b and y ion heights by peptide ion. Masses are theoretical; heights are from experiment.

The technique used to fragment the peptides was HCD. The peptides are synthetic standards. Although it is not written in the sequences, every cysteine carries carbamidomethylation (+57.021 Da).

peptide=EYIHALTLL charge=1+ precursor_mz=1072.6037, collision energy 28
293.113 5 b2
406.197 1 b3
543.256 45 b4
614.293 100 b5
667.414 27 y6
727.377 75 b6
780.498 6 y7
828.425 46 b7
941.509 33 b8

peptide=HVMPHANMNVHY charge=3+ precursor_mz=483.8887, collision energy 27
182.081 46 y1
237.135 22 b2
301.647 68 b5 2+
319.140 37 y2
337.166 23 b6 2+
368.175 12 b3
394.187 18 b7 2+
418.208 4 y3
459.707 12 b8 2+
465.228 8 b4
493.219 20 y8 2+
516.729 100 b9 2+
532.251 6 y4
541.745 21 y9 2+
566.263 72 b10 2+
602.287 8 b5
607.266 17 y10 2+
634.792 5 b11 2+
656.800 14 y11 2+
663.292 9 y5
777.335 20 y6
848.372 29 y7
985.431 2 y8
1032.450 5 b9
1131.519 4 b10

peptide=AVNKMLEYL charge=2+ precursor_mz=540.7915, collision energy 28
132.102 55 y1
171.113 30 b2
285.156 5 b3
295.165 68 y2
393.713 4 b7 2+
413.251 9 b4
424.208 3 y3
544.291 15 b5
657.375 20 b6
786.418 100 b7
796.427 10 y6
910.470 64 y7
949.481 38 b8

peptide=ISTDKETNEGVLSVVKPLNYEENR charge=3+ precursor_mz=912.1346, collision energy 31
175.119 4 y1
201.123 10 b2
289.162 10 y2
417.198 3 b4
418.204 5 y3
509.738 1 b9 2+
517.749 8 y8 2+
538.249 8 b10 2+
545.293 3 b5
547.247 3 y4
581.796 12 y9 2+
587.783 6 b11 2+
631.330 2 y10 2+
644.325 2 b12 2+
674.336 6 b6
680.865 1 y11 2+
687.841 3 b13 2+
710.310 4 y5
724.381 4 y12 2+
775.383 2 b7
780.923 4 y13 2+
824.353 8 y6
858.968 4 y15 2+
889.426 4 b8
923.489 2 y16 2+
937.437 5 y7
980.510 4 y17 2+
1018.469 4 b9
1031.034 8 y18 2+
1034.490 100 y8
1075.490 8 b10
1095.556 8 y19 2+
1159.603 3 y20 2+
1162.585 23 y9
1174.559 9 b11
1217.116 2 y21 2+
1261.654 19 y10
1267.640 1 y22 2+
1287.643 2 b12
1360.722 4 y11
1374.675 1 b13
1447.754 8 y12
1473.743 1 b14
1560.838 4 y13
1572.812 1 b15

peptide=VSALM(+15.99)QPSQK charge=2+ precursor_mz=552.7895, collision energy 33
147.113 19 y1
187.108 37 b2
258.145 22 b3
275.171 6 y2
362.203 11 y3
367.679 12 y6 2+
371.229 6 b4
424.221 34 y7 2+
459.256 100 y4
459.739 14 y8 2+
503.255 13 y9 2+
518.264 4 b5
587.315 22 y5
734.350 71 y6
830.408 2 b8
847.434 33 y7
918.471 40 y8
1005.503 39 y9

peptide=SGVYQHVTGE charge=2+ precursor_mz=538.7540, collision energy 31
145.061 38 b2
148.060 39 y1
205.082 66 y2
244.129 78 b3
306.130 22 y3
405.198 5 y4
407.193 8 b4
417.193 17 y7 2+
466.727 11 y8 2+
542.257 54 y5
670.315 23 y6
672.310 17 b6
771.378 22 b7
833.379 100 y7
872.426 23 b8
929.448 6 b9
932.447 11 y8
989.469 7 y9

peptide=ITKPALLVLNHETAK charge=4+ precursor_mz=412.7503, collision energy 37
147.113 88 y1
215.139 19 b2
218.150 42 y2
256.166 4 b5 2+
293.153 31 y5 2+
319.198 69 y3
343.234 8 b3
350.175 27 y6 2+
406.717 58 y7 2+
440.287 4 b4
448.240 73 y4
456.251 35 y8 2+
511.324 27 b5
512.793 15 y9 2+
569.335 8 y10 2+
585.299 85 y5
604.854 4 y11 2+
624.408 27 b6
653.380 4 y12 2+
699.342 92 y6
812.426 100 y7
911.495 58 y8
1024.579 27 y9
1137.663 12 y10
1208.700 8 y11

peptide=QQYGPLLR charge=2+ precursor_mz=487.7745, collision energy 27
175.119 17 y1
249.674 18 y4 2+
257.124 12 b2
278.184 4 y5 2+
288.203 18 y2
359.716 15 y6 2+
401.287 6 y3
420.188 2 b3
498.340 53 y4
555.361 96 y5
718.425 100 y6
846.483 5 y7

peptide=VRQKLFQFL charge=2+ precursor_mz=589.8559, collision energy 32
132.102 22 y1
256.177 16 b2
279.170 70 y2
313.211 6 b5 2+
384.235 16 b3
386.745 20 b6 2+
407.229 9 y3
450.774 30 b7 2+
512.330 38 b4
524.309 45 b8 2+
540.322 3 y8 2+
554.297 3 y4
625.414 61 b5
772.483 93 b6
900.541 100 b7

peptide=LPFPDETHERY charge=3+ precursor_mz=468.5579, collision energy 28
182.081 1 y1
211.144 4 b2
302.646 2 y4 2+
338.182 1 y2
353.169 4 y5 2+
358.213 1 b3
417.691 2 y6 2+
467.225 4 y3
469.224 3 b8 2+
475.204 3 y7 2+
523.731 100 y8 2+
597.265 36 y9 2+
604.284 4 y4
645.791 15 y10 2+
705.331 3 y5
834.374 3 y6
949.401 4 y7
1046.454 12 y8

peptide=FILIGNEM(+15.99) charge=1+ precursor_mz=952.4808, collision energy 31
166.053 19 y1
261.160 100 b2
295.096 23 y2
374.244 65 b3
409.139 18 y3
466.160 27 y4
579.244 22 y5
692.328 9 y6